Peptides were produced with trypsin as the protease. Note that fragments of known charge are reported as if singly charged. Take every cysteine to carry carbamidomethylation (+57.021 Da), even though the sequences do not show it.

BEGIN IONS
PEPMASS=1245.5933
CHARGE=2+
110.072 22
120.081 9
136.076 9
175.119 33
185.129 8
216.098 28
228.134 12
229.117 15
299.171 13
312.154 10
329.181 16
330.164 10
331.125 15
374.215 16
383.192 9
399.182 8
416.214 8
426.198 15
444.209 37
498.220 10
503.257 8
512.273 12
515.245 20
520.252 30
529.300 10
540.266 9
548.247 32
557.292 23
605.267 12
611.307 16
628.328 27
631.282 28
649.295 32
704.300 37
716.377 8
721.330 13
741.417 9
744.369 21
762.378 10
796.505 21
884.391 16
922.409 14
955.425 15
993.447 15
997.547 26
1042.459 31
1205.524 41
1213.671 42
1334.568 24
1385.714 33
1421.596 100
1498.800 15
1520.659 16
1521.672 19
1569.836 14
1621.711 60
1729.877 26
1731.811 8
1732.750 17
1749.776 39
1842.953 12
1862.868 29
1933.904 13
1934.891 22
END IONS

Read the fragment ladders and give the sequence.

The neutral mass is 2489.172 Da for the 2+ precursor at m/z 1245.5933.

Stepping through the y ions from the C-terminus, beginning from water plus a proton (19.018):
y1 175.119: +156.101 = R
y3 374.215: +199.096 = a gap (could be A + Q, in either order)
y4 503.257: +129.042 = E
y? 721.330: +218.073 = a gap (could be A + M(+15.99), or M + S, in either order)
y? 884.391: +163.061 = Y
y? 955.425: +71.034 = A
y? 1042.459: +87.034 = S
y? 1205.524: +163.065 = Y
y? 1334.568: +129.044 = E
y? 1421.596: +87.028 = S
y? 1520.659: +99.063 = V
y? 1621.711: +101.052 = T
y? 1749.776: +128.065 = Q
y? 1862.868: +113.092 = L/I
y? 1933.904: +71.036 = A
What is left from the last y ion to MH+: 556.28 = an open gap

b ladder, read from the N-terminal end, beginning with a proton (1.007):
b2 229.117: +228.110 = a gap (could be D + L/I, or E + V, or M + P, in either order)
b3 330.164: +101.047 = T
b4 444.209: +114.045 = N
b5 557.292: +113.083 = L/I
b6 628.328: +71.036 = A
b7 741.417: +113.089 = L/I

Putting the steps together: [228.110 Da]TNLALQTVSEYSAY[218.073 Da]E[199.096 Da]R. This is not a full sequence. L = Leu or Ile.

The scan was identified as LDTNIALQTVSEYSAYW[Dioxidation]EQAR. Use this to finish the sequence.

228.110 Da is LD, whose residues add up to 228.111.
218.073 Da is W[Dioxidation], whose residues add up to 218.069.
199.096 Da is QA, whose residues add up to 199.096.
Calculated mass 2489.171 Da; observed 2489.172 Da.

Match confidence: 90%
Peaks accounted for: y11 1421.596; y13 1621.711; y9 1205.524; y14 1749.776; y5-NH3 704.300; b4 444.209; y1 175.119; y8 1042.459; y15 1862.868; int. TN 216.098; b6 628.328; y10 1334.568; b5 557.292; y16 iso1 1934.891; y12 iso1 1521.672; y14-NH3 1732.750; y12 1520.659; y6 884.391; y3 374.215; b6-NH3 611.307; int. TNI 329.181; y7 955.425; b4-H2O 426.198; int. DTN 331.125; b2 229.117; y5 721.330; y16 1933.904; int. NIA 299.171; int. NI 228.134; a5 529.300; b3-H2O 312.154; b3 330.164; imm Y 136.076; b5-NH3 540.266; b7 741.417; int. IA 185.129; a4 416.214; y4 503.257